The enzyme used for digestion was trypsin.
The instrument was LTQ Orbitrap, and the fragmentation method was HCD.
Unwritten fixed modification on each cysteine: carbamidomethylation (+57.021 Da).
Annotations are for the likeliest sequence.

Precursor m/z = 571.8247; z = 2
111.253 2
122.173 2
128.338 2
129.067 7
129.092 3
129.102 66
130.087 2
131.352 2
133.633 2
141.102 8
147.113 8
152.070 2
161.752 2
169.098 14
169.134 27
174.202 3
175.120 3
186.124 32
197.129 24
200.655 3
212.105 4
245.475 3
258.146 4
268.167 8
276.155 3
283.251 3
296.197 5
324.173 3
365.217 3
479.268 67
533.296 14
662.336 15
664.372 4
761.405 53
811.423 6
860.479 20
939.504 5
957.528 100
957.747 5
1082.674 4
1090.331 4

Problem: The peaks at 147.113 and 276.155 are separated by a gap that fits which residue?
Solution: The distance between the peaks is 129.042, which fits the residue mass of glutamate (E), 129.043.

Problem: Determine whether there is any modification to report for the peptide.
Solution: No modification to report.

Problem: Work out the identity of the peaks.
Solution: 147.11 -> y1 +K, 276.16 -> y2 +E, 533.30 -> y5 +GSL, 662.34 -> y6 +E, 761.41 -> y7 +V, 860.48 -> y8 +V, 957.53 -> y9 +P, 479.27 -> y9 2+, 186.12 -> b2 +GK, 129.10 -> y1-H2O, 130.09 -> y1-NH3, 258.15 -> y2-H2O, 169.10 -> b2-NH3, 365.22 -> b4-NH3, 169.13 -> PV-CO internal, 197.13 -> PV internal, 296.20 -> PVV internal

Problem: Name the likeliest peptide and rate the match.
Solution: GKPVVEGSLEK (prob. 0.99)

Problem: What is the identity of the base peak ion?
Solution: m/z 957.528 corresponds to y9, i.e. the last 9 residues (PVVEGSLEK), charge 1+.